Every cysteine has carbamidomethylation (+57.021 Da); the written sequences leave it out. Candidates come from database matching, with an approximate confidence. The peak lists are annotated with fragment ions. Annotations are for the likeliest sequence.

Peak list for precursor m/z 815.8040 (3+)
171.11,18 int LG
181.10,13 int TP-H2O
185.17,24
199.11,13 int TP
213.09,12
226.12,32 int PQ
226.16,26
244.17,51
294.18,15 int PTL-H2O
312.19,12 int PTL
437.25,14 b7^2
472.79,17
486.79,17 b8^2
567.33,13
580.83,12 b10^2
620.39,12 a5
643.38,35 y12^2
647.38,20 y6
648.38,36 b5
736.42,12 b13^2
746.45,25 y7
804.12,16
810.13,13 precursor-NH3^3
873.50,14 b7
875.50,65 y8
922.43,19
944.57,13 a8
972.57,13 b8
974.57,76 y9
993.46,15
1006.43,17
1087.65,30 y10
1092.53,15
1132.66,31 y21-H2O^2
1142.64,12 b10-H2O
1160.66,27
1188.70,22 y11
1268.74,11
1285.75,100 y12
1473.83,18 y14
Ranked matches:
#1 YTRKVPQVSTPTLVEVSRSLGK 90%
Mods: none
Chemical formula: C108H185N31O33
Error: +6.2 ppm
Source protein: Albumin (ALB, P02769)
Protein positions: 434-455
Neutral mass: 2444.390 Da
Residues whose order the peaks leave open: Y1-V5, P6-Q7, S9-T10, S17-K22

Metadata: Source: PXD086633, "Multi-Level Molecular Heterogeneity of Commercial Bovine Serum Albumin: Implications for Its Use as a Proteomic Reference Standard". Organism: Bos taurus. Experimental condition: material: commercial serum albumin preparation; commercial source: Sigma-Aldrich; extract: reduced, carbamidomethylated, trypsin digest. Cleavage enzyme: trypsin. Measured on Q Exactive (HCD).